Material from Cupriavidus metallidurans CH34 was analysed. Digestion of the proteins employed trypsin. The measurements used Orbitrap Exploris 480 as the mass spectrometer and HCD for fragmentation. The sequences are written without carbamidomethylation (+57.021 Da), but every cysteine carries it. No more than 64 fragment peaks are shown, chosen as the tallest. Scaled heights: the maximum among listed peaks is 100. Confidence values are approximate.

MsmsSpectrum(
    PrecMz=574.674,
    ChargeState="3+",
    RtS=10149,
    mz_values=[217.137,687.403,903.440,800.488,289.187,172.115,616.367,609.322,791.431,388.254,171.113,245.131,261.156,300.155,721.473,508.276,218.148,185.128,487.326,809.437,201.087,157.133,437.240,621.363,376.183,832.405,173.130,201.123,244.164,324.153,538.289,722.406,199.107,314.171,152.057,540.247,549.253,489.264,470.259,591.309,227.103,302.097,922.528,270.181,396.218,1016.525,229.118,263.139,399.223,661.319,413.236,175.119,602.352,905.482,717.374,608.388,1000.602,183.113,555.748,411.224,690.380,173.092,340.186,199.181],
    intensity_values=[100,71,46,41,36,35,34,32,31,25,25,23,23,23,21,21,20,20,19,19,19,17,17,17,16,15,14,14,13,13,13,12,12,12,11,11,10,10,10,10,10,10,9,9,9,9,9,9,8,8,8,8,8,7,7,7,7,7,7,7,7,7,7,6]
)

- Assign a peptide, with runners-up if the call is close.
  TPPEIAISILAEVVAAK (firm, 99%)

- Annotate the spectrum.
  218.15: y2+, 289.19: y3+, 388.25: y4+, 487.33: y5+, 244.16: y5++, 616.37: y6+, 687.40: y7+, 800.49: y8+, 1000.60: y10+, 199.11: b2+, 538.29: b5+, 609.32: b6+, 722.41: b7+, 809.44: b8+, 922.53: b9+, 201.12: y2-NH3+, 591.31: b6-H2O+, 791.43: b8-H2O+, 171.11: a2+, 270.18: VVA internal, 300.16: AEV internal, 314.17: EIA internal, 324.15: PPE internal, 340.19: PEI internal, 399.22: AEVV internal, 411.22: PEIA internal, 413.24: LAEV internal, 437.24: PPEI internal, 508.28: PPEIA internal, 621.36: PPEIAI internal

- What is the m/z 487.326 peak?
  The signal at m/z 487.326 corresponds to y5+, namely the last 5 residues (VVAAK), charge 1+.